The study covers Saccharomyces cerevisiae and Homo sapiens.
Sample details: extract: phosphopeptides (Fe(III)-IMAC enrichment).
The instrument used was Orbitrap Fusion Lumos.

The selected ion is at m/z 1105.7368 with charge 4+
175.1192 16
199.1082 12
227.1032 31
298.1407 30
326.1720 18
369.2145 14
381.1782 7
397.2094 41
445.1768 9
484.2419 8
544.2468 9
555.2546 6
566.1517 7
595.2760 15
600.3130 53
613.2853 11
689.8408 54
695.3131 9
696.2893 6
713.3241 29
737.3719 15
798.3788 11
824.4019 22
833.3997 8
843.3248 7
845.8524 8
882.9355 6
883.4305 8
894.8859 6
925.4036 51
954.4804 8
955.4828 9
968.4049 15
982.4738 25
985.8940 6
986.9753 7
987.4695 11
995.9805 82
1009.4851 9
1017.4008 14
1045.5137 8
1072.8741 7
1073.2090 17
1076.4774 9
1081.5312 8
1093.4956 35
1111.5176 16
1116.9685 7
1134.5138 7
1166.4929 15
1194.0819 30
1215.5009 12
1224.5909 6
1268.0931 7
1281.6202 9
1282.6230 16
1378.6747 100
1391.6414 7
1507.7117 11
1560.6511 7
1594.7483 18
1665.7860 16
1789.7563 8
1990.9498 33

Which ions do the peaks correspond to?
175.12 -> y1 +R, 600.31 -> y5, 737.37 -> y6 +H, 824.40 -> y7 +S, 982.47 -> y9 +SA, 1111.52 -> y10 +E, 1224.59 -> y11 +L, 1281.62 -> y12 +G, 1378.67 -> y13 +P, 689.84 -> y13++, 1507.71 -> y14 +E, 1594.75 -> y15 +S, 1665.79 -> y16 +A, 833.40 -> y16++, 882.94 -> y17++ +V, 1990.95 -> y19 +PE, 995.98 -> y19++, 1045.51 -> y20++ +V, 1194.08 -> y23++ +PEA, 555.25 -> b5, 713.32 -> b7 +SA, 925.40 -> b9 +PD, 1093.50 -> b11 +PA, 1017.40 -> b19++, 1215.50 -> b23++, 986.98 -> y19-H2O++, 987.47 -> y19-NH3++, 199.11 -> b2-NH3, 695.31 -> b7-H2O, 1076.48 -> b11-NH3, 1560.65 -> b16-H3PO4, 894.89 -> b18-H3PO4++, 968.40 -> b19-H3PO4++, 1116.97 -> b22-H3PO4++, 1789.76 -> b35-H2O++, 227.10 -> int. PE, 298.14 -> int. PEA, 326.17 -> int. VPE, 381.18 -> int. APDP, 397.21 -> int. PEAV, 445.18 -> int. M[Oxidation]PEA, 484.24 -> int. PEVAS, 566.15 -> int. PDS[Phospho]AD, 613.29 -> int. PEVASE, 883.43 -> y17++ M+1

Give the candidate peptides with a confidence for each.
SKHDSSAPDPAPDS[Phospho]ADEVM[Oxidation]PEAVPEVASEPGLESASHPNVDR [secure, 99%]

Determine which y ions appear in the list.
y1, y5, y6, y7, y9, y10, y11, y12, y13, y14, y15, y16, y17, y19, y20 and y23.

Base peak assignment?
m/z 1378.6747 is assigned as y13, that is, the last 13 residues (PGLESASHPNVDR), charge 1+.